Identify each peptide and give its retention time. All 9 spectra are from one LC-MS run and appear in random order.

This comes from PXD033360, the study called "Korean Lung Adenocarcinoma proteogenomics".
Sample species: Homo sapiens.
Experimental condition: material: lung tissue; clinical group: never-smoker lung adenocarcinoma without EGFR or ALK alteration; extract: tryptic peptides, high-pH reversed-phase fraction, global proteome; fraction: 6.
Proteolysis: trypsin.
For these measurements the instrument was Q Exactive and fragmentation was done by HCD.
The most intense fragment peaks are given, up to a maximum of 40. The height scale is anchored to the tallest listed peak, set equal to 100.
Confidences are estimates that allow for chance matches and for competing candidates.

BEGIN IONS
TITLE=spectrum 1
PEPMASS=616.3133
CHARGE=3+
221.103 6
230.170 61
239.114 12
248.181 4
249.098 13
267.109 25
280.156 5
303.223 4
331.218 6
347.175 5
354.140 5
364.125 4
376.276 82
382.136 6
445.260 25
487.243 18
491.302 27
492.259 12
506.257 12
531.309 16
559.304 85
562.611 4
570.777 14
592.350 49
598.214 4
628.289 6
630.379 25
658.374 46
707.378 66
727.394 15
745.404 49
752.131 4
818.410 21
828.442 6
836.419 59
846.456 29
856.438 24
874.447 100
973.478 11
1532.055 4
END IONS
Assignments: 376.276 is y1; 491.302 is y2; 592.350 is y3; 707.378 is y4; 836.419 is y5; 973.478 is y6; 487.243 is y6++; 331.218 is b1; 445.260 is b2; 559.304 is b3; 658.374 is b4; 745.404 is b5; 874.447 is b6; 506.257 is b7++; 570.777 is b8++; 628.289 is b9++; 818.410 is y5-H2O; 727.394 is b5-H2O; 856.438 is b6-H2O; 303.223 is a1; 531.309 is a3; 630.379 is a4; 846.456 is a6; 239.114 is internal EH-CO; 249.098 is internal EH-H2O; 267.109 is internal EH; 354.140 is internal SEH; 364.125 is internal HED-H2O; 382.136 is internal HED; 230.170 is whole tag
Rank 1: [TMT6plex]-TNNVSEHEDTDK[TMT6plex], probability 0.99
Eluted at 67.9 min

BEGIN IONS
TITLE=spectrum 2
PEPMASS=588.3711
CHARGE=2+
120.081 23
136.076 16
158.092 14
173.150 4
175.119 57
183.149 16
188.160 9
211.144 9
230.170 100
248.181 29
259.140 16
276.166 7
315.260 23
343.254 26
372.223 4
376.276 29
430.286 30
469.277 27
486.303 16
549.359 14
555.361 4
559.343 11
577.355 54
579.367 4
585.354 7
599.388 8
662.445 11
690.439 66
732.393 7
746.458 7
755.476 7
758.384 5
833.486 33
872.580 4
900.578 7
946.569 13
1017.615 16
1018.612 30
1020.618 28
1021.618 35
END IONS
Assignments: 175.119 is y1; 276.166 is y2; 486.303 is y4; 599.388 is y5; 746.458 is y6; 833.486 is y7; 343.254 is b1; 430.286 is b2; 577.355 is b3; 690.439 is b4; 900.578 is b6; 158.092 is y1-NH3; 259.140 is y2-NH3; 372.223 is y3-NH3; 469.277 is y4-NH3; 559.343 is b3-H2O; 315.260 is a1; 549.359 is a3; 662.445 is a4; 872.580 is a6; 579.367 is p-H2O++; 183.149 is internal LP-CO; 211.144 is internal LP; 120.081 is Imm-F; 230.170 is whole tag
Rank 1: [TMT6plex]-ISFLPLTR, probability 0.99
Eluted at 159.1 min

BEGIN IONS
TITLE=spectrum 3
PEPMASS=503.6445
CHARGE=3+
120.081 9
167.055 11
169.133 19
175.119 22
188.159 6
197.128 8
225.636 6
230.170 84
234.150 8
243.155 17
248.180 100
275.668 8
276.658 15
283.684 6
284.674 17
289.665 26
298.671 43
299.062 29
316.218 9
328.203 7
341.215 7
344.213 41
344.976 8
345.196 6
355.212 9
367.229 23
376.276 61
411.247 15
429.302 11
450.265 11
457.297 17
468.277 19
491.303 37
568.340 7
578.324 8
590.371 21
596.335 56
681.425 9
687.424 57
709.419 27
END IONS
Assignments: 376.276 is y1; 491.303 is y2; 590.371 is y3; 687.424 is y4; 344.213 is y4++; 457.297 is y6++; 367.229 is b1; 468.277 is b2; 596.335 is b3; 298.671 is b3++; 709.419 is b4; 355.212 is b4++; 450.265 is b2-H2O; 225.636 is b2-H2O++; 578.324 is b3-H2O; 289.665 is b3-H2O++; 568.340 is a3; 681.425 is a4; 169.133 is internal PV-CO; 197.128 is internal PV; 230.170 is whole tag
Rank 1: [TMT6plex]-HTQLLPVDK[TMT6plex], probability 0.99
Eluted at 106.8 min

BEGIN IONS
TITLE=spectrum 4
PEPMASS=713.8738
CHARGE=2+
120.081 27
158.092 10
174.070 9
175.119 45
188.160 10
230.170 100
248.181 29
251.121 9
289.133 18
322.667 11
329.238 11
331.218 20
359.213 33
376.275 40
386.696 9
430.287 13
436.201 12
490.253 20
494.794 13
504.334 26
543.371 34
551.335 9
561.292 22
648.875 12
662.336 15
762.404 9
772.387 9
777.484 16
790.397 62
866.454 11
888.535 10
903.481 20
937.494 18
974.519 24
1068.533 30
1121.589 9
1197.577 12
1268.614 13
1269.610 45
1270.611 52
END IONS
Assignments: 175.119 is y1; 866.454 is y7; 937.494 is y8; 1068.533 is y9; 359.213 is b1; 490.253 is b2; 561.292 is b3; 662.336 is b4; 790.397 is b5; 903.481 is b6; 974.519 is b7; 1121.589 is b8; 158.092 is y1-NH3; 289.133 is y2-NH3; 436.201 is y3-NH3; 772.387 is b5-H2O; 331.218 is a1; 762.404 is a5; 120.081 is Imm-F; 230.170 is whole tag
Rank 1: [TMT6plex]-EMATQLAFMR, probability 0.99
Eluted at 145.2 min

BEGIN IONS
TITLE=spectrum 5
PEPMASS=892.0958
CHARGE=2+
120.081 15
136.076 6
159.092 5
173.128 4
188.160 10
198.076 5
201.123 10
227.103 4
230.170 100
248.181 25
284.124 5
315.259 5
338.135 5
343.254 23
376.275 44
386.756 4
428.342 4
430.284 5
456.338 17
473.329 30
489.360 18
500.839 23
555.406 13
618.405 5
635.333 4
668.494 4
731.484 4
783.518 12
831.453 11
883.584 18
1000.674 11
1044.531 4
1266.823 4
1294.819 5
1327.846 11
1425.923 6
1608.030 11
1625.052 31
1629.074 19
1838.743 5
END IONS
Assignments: 376.275 is y1; 489.360 is y2; 618.405 is y3; 731.484 is y4; 1000.674 is y6; 500.839 is y6++; 1327.846 is y9; 343.254 is b1; 456.338 is b2; 555.406 is b3; 668.494 is b4; 783.518 is b5; 1294.819 is b9; 315.259 is a1; 428.342 is a2; 883.584 is p-NH3++; 230.170 is whole tag
Rank 1: [TMT6plex]-LIVLDRLIELK[TMT6plex], probability 0.99
Eluted at 169.6 min

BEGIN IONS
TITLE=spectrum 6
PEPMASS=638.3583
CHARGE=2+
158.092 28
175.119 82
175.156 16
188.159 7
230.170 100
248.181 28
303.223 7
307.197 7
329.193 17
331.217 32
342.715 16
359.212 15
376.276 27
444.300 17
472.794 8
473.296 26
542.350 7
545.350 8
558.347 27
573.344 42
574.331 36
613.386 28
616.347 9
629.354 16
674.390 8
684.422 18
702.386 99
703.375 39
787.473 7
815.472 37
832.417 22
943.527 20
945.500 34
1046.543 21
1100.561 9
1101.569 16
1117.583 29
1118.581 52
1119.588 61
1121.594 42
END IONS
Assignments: 175.119 is y1; 574.331 is y5; 703.375 is y6; 832.417 is y7; 945.500 is y8; 331.217 is b1; 444.300 is b2; 573.344 is b3; 702.386 is b4; 815.472 is b5; 943.527 is b6; 158.092 is y1-NH3; 303.223 is a1; 545.350 is a3; 674.390 is a4; 787.473 is a5; 629.354 is p-H2O++; 230.170 is whole tag
Rank 1: [TMT6plex]-TLEELQSAR, probability 0.99
Eluted at 109.1 min

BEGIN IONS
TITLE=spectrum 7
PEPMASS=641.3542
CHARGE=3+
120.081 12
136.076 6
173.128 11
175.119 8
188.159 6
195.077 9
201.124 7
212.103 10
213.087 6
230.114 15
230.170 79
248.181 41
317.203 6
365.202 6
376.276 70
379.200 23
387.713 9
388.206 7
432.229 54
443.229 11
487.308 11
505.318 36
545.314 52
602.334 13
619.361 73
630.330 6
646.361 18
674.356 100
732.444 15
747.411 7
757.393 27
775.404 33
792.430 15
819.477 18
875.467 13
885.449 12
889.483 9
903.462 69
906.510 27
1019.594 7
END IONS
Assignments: 376.276 is y1; 505.318 is y2; 619.361 is y3; 732.444 is y4; 819.477 is y5; 906.510 is y6; 1019.594 is y7; 317.203 is b1; 432.229 is b2; 545.314 is b3; 674.356 is b4; 775.404 is b5; 903.462 is b6; 487.308 is y2-H2O; 602.334 is y3-NH3; 889.483 is y6-NH3; 757.393 is b5-H2O; 885.449 is b6-H2O; 646.361 is a4; 747.411 is a5; 875.467 is a6; 173.128 is internal IS-CO; 201.124 is internal IS; 212.103 is internal TQ-H2O; 230.114 is internal TQ; 230.170 is whole tag
Rank 1: [TMT6plex]-SDLETQISSLNEK[TMT6plex], probability 0.99
Eluted at 139.7 min

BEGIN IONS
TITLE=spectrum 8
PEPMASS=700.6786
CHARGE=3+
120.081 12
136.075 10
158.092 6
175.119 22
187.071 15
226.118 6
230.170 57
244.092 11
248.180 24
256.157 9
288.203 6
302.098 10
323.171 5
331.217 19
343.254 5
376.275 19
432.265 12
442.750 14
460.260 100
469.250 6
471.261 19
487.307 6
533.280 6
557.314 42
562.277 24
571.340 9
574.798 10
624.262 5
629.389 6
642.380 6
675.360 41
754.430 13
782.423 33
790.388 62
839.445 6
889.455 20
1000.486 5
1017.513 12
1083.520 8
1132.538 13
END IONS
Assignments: 175.119 is y1; 288.203 is y2; 562.277 is y4; 675.360 is y5; 790.388 is y6; 889.455 is y7; 1017.513 is y8; 1132.538 is y9; 331.217 is b1; 460.260 is b2; 557.314 is b3; 782.423 is b5; 839.445 is b6; 1083.520 is b8; 158.092 is y1-NH3; 1000.486 is y8-NH3; 432.265 is a2; 754.430 is a5; 187.071 is internal GE; 226.118 is internal PQ; 244.092 is internal DQ; 302.098 is internal GED; 323.171 is internal PPQ; 624.262 is internal PPQGED; 230.170 is whole tag
Rank 1: [TMT6plex]-TEPPQGEDQVDIC[Carbamidomethyl]NLR, probability 0.99
Eluted at 121.0 min

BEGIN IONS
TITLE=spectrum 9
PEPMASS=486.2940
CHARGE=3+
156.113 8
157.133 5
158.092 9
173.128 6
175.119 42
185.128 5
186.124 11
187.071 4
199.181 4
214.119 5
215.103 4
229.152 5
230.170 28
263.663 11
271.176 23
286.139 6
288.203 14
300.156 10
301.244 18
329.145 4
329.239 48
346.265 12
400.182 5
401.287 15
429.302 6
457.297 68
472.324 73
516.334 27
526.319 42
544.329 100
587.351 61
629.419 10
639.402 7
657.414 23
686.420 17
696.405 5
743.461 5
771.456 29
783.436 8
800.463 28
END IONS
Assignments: 175.119 is y1; 288.203 is y2; 401.287 is y3; 472.324 is y4; 587.351 is y5; 686.420 is y6; 800.463 is y7; 329.239 is b1; 457.297 is b2; 544.329 is b3; 657.414 is b4; 771.456 is b5; 158.092 is y1-NH3; 271.176 is y2-NH3; 783.436 is y7-NH3; 526.319 is b3-H2O; 639.402 is b4-H2O; 301.244 is a1; 429.302 is a2; 516.334 is a3; 629.419 is a4; 743.461 is a5; 157.133 is internal AI-CO; 185.128 is internal AI; 186.124 is internal NV-CO; 187.071 is internal DA; 214.119 is internal NV; 215.103 is internal VD; 286.139 is internal VDA; 300.156 is internal DAI; 329.145 is internal NVD; 400.182 is internal NVDA; 230.170 is whole tag
Rank 1: [TMT6plex]-VQSLNVDAIIR, probability 0.99
Eluted at 149.2 min